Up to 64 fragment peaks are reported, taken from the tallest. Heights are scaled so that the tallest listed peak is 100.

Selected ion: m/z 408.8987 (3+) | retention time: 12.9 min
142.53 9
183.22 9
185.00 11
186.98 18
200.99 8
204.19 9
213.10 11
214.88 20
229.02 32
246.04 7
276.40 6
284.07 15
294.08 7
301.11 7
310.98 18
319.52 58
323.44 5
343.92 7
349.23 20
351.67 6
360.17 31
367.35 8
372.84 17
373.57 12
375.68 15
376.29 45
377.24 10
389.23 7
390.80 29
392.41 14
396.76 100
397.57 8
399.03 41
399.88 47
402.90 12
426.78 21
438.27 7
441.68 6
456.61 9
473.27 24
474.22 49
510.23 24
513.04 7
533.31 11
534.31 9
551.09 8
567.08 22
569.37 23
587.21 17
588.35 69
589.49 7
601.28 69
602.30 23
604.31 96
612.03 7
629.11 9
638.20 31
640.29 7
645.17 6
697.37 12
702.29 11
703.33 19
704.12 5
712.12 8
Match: RAPGQGALTTPR
Conf.: very high
Modified residues: none | Chemical formula: C51H89N19O16 | Precursor error: +0.7 ppm | Matched intensity: 24% | Cleavages seen: 5 of 11 | Protein: Chorismate synthase (aroC, A0A2T5IN05) | Location: 47-58 | Taxon: Trichococcus patagoniensis | Precursor neutral mass: 1223.674 Da
Peak assignments:
  284.07 b6^2
  294.08 y5^2
  319.52 b7^2
  376.29 b8^2
  402.90 prec-H2O^3
  426.78 b9^2
  474.22 y4
  510.23 b5
  567.08 b6
  587.21 y5
  638.20 b7
  640.29 y6-H2O

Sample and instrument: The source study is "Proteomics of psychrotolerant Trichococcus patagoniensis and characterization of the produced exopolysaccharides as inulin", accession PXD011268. Derived from Trichococcus patagoniensis. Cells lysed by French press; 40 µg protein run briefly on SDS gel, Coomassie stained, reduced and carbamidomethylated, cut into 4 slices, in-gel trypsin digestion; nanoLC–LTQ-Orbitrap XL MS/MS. The sample: strain: DSM 18806T; material: cells; treatment: growth at 30 °C; extract: French press lysate, in-gel tryptic digest; fraction: gel slice c. The protease here was trypsin. Fragmentation was done with CID. Fragment masses are of low resolution, good to about 0.5 m/z.